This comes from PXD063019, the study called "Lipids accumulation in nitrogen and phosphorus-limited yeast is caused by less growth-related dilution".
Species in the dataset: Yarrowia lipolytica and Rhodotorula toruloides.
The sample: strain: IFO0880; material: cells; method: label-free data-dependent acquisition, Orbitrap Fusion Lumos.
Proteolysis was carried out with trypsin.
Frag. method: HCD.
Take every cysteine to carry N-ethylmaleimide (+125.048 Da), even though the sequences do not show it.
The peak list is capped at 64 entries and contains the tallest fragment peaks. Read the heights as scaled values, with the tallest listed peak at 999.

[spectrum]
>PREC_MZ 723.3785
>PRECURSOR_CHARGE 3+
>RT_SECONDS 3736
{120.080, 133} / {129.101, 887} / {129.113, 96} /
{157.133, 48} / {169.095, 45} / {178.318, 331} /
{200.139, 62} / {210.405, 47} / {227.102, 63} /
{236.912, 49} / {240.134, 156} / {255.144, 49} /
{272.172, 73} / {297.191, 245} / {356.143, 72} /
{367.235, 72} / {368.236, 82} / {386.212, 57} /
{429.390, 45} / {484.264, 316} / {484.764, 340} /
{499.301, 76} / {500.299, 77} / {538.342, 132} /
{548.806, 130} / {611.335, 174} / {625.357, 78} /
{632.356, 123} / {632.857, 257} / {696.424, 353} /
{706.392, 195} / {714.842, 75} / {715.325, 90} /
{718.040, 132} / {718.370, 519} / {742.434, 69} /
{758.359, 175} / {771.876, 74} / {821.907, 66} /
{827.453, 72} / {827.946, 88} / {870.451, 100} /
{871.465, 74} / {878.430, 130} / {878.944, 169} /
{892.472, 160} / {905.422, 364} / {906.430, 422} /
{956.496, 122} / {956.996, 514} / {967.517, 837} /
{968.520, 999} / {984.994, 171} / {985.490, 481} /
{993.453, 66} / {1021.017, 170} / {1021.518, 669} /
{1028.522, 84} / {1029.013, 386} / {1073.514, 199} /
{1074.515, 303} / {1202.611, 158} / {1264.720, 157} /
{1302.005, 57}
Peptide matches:
1. KEEEELFPAKPEEILNPR (prob. 90%)
Mods: none | Molecular formula: C97H154N24O32 | Error: -1.1 ppm | Intensity explained: 34% | Bond coverage: 8 of 17
Assigned peaks:
  120.080 imm. F
  129.113 imm. R
  240.134 b2-H2O
  255.144 y2-NH3
  272.172 y2
  297.191 internal-PAK
  356.143 internal-PEE
  386.212 y3
  484.264 y8^2+
  484.764 y8^2+ iso1
  499.301 y4
  632.356 y11^2+
  758.359 b6
  870.451 y7
  905.422 b7
  967.517 y8
  968.520 y8 iso1
  1073.514 b9